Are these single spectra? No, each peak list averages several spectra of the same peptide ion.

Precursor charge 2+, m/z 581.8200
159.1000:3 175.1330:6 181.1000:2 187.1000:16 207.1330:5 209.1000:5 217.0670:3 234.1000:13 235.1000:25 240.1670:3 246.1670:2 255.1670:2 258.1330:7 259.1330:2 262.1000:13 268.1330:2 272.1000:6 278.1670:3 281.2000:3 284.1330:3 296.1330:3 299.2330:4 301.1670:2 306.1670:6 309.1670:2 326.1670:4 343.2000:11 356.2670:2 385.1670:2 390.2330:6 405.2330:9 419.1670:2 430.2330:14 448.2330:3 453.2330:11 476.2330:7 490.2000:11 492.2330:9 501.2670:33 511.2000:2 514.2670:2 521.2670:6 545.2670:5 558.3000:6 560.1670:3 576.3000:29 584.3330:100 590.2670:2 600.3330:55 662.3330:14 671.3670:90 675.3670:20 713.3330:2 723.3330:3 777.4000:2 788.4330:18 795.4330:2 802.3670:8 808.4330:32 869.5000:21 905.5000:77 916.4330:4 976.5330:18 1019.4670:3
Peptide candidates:
  SVAPHAVASPAR (99%)
PTMs: none | Calculated mass: 1161.6255 Da | Organism: Rattus norvegicus | Residues the ladder does not order: S1-V2, P10-R12
Fragment annotation: 187.10 b2, 209.10 int(HA), 258.13 b3, 259.13 b3 isotope, 326.17 y3-NH3, 343.20 y3, 430.23 y4, 453.23 y9^2+, 492.23 b5, 501.27 y5, 545.27 b6-H2O, 600.33 y6, 662.33 b7, 671.37 y7, 808.43 y8, 905.50 y9, 976.53 y10

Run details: Sample source (organism): Rattus norvegicus. Precursor fragmentation: CID.